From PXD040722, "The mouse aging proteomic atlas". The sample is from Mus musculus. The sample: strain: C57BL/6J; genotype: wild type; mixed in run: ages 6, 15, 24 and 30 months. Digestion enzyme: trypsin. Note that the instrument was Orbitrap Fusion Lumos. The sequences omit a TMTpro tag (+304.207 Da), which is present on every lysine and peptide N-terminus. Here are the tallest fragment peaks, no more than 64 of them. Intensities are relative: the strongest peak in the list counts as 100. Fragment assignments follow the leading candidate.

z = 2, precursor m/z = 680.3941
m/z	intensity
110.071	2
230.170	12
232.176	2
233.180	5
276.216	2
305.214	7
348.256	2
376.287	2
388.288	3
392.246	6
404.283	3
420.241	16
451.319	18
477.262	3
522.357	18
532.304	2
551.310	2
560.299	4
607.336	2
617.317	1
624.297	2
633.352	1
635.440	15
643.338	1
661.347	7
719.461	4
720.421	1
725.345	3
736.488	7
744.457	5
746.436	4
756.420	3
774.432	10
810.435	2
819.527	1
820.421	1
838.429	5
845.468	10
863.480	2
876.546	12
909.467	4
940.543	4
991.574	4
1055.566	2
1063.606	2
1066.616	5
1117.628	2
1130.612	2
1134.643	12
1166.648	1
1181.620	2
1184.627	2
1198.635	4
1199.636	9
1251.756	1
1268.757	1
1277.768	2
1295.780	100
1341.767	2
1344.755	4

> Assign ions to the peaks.
tag ion at 305.214; a1 at 392.246; b1 at 420.241; y1 at 451.319; b2 at 477.262; y2 at 522.357; b3-64 at 560.299; b3 at 624.297; y3 at 635.440; b4-64 at 661.347; y4-17 at 719.461; b4 at 725.345; y4 at 736.488; b5-64 at 774.432; a5 at 810.435; y5-64 at 819.527; b5-18 at 820.421; b5 at 838.429; b6-64 at 845.468; y6-64 at 876.546; b6 at 909.467; y6 at 940.543

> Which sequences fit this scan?
1. DGM[Oxidation]TIAK - 99%